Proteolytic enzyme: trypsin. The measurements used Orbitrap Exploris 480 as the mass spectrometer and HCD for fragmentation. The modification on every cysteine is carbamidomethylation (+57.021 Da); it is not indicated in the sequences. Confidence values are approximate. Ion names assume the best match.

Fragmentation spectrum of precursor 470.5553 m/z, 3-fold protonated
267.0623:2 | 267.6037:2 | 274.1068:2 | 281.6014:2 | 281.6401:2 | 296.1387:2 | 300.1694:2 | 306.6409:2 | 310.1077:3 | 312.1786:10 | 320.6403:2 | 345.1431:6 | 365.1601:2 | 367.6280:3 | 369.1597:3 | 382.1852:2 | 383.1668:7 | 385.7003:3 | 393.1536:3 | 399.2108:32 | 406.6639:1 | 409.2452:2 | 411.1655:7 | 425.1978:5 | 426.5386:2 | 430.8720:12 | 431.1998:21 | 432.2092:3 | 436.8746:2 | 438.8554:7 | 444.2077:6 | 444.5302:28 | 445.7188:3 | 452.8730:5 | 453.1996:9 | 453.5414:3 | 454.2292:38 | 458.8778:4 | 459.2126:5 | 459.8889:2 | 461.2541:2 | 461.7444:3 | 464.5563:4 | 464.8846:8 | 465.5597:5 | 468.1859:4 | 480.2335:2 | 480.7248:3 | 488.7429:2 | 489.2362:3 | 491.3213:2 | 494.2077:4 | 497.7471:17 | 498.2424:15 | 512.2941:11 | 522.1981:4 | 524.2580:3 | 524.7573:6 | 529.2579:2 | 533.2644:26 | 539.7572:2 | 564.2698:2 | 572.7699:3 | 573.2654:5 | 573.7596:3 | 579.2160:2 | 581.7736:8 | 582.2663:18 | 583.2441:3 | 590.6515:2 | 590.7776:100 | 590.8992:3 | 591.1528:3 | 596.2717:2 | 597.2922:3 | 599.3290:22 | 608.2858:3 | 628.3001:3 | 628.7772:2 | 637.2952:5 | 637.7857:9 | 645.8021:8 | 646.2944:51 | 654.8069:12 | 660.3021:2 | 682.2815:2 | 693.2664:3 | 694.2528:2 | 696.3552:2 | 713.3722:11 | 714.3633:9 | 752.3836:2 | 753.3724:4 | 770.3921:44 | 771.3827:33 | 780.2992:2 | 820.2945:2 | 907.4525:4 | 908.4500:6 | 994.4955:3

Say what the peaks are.
y2 (312.1786) | y3 (399.2108) | y4 (512.2941) | y5 (599.3290) | y5^2+ (300.1694) | y6 (713.3722) | y7 (770.3921) | y7^2+ (385.7003) | y8 (907.4525) | y8^2+ (454.2292) | y9^2+ (497.7471) | y10^2+ (533.2644) | y11^2+ (590.7776) | y12^2+ (654.8069) | y12^3+ (436.8746) | b3 (345.1431) | b6^2+ (320.6403) | y3-NH3 (382.1852) | y7-H2O (752.3836) | y7-NH3 (753.3724) | y8-NH3^2+ (445.7188) | y9-H2O^2+ (488.7429) | y9-NH3^2+ (489.2362) | y10-H2O^2+ (524.2580) | y10-NH3^2+ (524.7573) | y11-H2O^2+ (581.7736) | y11-NH3^2+ (582.2663) | y12-H2O^2+ (645.8021) | y12-NH3^2+ (646.2944) | precursor-H2O^3+ (464.5563) | precursor-NH3^3+ (464.8846) | int(DAS) (274.1068) | int(ASH) (296.1387) | int(DASH) (411.1655)

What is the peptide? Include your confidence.
TQDASHGNSLSHR
Estimated confidence: very strong